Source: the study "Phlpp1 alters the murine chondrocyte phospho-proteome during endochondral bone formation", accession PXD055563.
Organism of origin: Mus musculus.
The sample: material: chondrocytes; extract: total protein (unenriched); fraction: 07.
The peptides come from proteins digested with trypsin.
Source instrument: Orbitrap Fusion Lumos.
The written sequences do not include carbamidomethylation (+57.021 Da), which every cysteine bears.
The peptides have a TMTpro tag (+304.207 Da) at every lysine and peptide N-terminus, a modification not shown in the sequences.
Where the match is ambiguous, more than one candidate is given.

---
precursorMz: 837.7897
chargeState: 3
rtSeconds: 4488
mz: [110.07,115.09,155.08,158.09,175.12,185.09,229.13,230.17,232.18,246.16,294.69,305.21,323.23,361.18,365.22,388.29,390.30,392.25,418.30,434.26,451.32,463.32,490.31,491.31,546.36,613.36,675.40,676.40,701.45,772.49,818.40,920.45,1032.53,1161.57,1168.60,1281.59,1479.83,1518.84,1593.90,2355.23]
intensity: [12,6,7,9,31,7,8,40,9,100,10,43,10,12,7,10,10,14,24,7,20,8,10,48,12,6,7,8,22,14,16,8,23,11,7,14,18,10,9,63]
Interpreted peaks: 158.09: y1-NH3 | 175.12: y1 | 229.13: y2-NH3 | 246.16: y2 | 305.21: whole tag | 361.18: y3 | 390.30: a1 | 418.30: b1 | 546.36: b2 | 675.40: b3 | 676.40: int(ENK) | 818.40: y7 | 1032.53: y9 | 1161.57: y10 | 1479.83: b7
First choice: LQEENKELTSQLEDAR (99%)
PTMs: only the fixed ones | Molecular formula: C94[13C]14H181N25[15N]4O38 | Monoisotopic mass: 2510.3473 Da | Intensity explained: 47% | Bonds covered: 9 of 15 | Taxon: Mus musculus | Neutral mass: 2510.347 Da